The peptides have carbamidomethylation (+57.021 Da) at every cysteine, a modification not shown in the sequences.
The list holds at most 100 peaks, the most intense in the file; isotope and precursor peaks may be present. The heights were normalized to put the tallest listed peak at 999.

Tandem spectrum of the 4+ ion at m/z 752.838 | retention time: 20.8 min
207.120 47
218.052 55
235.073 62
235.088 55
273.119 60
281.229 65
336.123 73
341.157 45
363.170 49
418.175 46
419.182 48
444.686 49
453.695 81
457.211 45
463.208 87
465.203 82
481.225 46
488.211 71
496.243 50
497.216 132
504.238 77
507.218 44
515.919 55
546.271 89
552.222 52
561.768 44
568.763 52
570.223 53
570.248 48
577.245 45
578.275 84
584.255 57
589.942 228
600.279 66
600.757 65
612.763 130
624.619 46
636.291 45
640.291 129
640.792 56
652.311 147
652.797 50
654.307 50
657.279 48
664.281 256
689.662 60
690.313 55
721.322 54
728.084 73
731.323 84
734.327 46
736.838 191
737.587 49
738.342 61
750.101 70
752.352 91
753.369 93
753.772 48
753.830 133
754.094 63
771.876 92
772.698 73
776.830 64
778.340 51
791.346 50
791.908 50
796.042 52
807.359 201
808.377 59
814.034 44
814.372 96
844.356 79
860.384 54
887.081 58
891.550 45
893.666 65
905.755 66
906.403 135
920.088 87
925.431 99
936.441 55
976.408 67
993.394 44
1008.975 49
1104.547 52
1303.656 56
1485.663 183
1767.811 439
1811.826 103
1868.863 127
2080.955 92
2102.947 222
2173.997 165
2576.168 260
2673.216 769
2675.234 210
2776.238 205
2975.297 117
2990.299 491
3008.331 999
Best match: SM[Oxidation]TPHQHASFTPETHPDKGLESNQCR
Conf.: 99%
Mods: oxidation on M2
Molecular formula: C124H190N40O44S2
Matched intensity: 49%
Bond coverage: 16 of 25
Neutral mass: 3007.323 Da
Stretches of unproven order: S1-M2, Q6-H7, P12-E13, T14-H15, P16-D17, K18-G19, L20-E21, Q24-R26
Peak assignments:
235.07	b2
336.12	b3
418.18	b7++
444.69	b8-H2O++
453.70	b8++
463.21	y3
488.21	b9-H2O++
497.22	b9++
546.27	y9++
552.22	b5-H2O
570.22	b5
577.25	y4
589.94	y15+++
612.76	b11-NH3++
652.31	y11++
664.28	y5
734.33	b13++
736.84	precursor-CH4SO++++
844.36	b15-H2O++
906.40	b8
925.43	y24+++
976.41	b9-NH3
1767.81	y15
1868.86	y16
2102.95	b19
2174.00	y19
2576.17	y22
2673.22	y23
3008.33	precursor

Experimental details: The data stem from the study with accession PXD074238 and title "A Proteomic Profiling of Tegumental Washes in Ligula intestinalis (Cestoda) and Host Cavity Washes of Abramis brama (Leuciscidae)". Experimental condition: extract: PBS wash with protease inhibitors. Protease used: trypsin. Data were collected on timsTOF Pro.